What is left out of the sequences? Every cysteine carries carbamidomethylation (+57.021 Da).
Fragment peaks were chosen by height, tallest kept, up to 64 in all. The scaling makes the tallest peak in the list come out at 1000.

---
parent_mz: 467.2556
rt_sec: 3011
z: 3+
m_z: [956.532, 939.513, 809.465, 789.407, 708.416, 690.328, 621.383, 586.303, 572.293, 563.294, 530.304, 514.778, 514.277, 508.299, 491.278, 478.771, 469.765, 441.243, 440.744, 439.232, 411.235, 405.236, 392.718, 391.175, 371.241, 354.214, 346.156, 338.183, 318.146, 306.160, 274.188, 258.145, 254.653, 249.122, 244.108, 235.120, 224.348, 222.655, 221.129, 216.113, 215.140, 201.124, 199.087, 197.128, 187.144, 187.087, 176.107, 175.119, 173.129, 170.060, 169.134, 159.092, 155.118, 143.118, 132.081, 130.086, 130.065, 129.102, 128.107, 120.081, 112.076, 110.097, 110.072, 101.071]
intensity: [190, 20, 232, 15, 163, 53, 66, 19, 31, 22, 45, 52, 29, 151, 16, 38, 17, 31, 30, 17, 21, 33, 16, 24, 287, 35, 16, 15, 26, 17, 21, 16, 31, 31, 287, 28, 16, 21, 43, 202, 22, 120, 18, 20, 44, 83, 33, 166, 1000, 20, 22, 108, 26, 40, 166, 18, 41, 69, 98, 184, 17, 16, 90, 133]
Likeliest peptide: TVGWFTSLHPVR
Probability: 0.99
Next best: none
Molecular formula: C66H98N18O16
Intensity explained: 74%
Backbone bonds with an ion: 10 of 11
Order not fixed by the main ion series: T1-V2
Fragment assignments: 110.072: Imm-H, 120.081: Imm-F, 159.092: Imm-W, 169.134: PV-CO internal, 173.129: a2, 175.119: y1, 197.128: PV internal, 201.124: b2, 216.113: GW-CO internal, 221.129: FT-CO internal, 235.120: HP internal, 244.108: GW internal, 249.122: FT internal, 254.653: y4^2+, 258.145: b3, 274.188: y2, 338.183: SLH internal, 354.214: y3-NH3, 371.241: y3, 391.175: GWF internal, 405.236: y7^2+, 439.232: TSLH internal, 469.765: y8-H2O^2+, 478.771: y8^2+, 491.278: y4-NH3, 508.299: y4, 563.294: y9-NH3^2+, 621.383: y5, 708.416: y6, 809.465: y7, 939.513: y8-NH3, 956.532: y8

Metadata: Species: Streptomyces peucetius subsp. caesius. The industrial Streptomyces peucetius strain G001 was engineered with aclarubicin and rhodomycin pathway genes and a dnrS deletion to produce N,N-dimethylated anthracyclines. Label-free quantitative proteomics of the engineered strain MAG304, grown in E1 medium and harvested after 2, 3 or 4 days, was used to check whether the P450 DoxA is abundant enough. Digestion enzyme: trypsin. Acquired on Q Exactive HF with HCD.